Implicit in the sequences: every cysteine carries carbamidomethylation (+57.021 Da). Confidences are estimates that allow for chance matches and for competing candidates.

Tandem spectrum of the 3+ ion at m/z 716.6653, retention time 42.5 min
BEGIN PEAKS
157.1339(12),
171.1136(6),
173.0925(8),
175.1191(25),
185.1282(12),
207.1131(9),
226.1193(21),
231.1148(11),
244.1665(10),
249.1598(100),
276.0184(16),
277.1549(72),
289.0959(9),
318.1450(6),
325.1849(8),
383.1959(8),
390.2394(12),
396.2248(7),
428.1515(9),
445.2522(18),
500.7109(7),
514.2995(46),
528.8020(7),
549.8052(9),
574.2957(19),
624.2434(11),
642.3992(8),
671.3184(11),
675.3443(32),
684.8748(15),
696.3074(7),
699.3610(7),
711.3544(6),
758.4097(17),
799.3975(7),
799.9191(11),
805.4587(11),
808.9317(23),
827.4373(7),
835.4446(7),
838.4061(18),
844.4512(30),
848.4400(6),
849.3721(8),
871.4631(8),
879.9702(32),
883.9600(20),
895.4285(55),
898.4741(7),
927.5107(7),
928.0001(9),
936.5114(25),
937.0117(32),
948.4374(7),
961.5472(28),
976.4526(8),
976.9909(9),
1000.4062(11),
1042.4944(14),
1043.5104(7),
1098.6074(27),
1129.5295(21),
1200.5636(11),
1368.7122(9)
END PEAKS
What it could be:
#1 ATYCQPQVASFGYTEAQAR 0.99
Modifications: only the fixed ones
Calculated monoisotopic mass: 2146.9742 Da
Precursor mass error: -0.1 ppm
Explained intensity: 24%
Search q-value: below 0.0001
Ion assignments: 173.0925 is b2 | 175.1191 is y1 | 318.1450 is b3-H2O | 325.1849 is int. PQV | 396.2248 is int. PQVA | 445.2522 is y4 | 574.2957 is y5 | 624.2434 is b5 | 675.3443 is y6 | 838.4061 is y7 | 895.4285 is y8 | 1042.4944 is y9 | 1129.5295 is y10 | 1200.5636 is y11
Likely also present: YLLAATFGNVHGVYKPGNVK/3 at m/z 716.72, with 277.1549 is b2 | 390.2394 is b3 | 514.2995 is y5 | 642.3992 is y6 | 805.4587 is y7 | 961.5472 is y9 | 1098.6074 is y10

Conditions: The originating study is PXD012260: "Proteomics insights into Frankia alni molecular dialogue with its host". The sample is from Frankia alni ACN14a. Conditions of this sample: strain: ACN14a. Cleavage enzyme: trypsin. Note that the instrument was Q Exactive.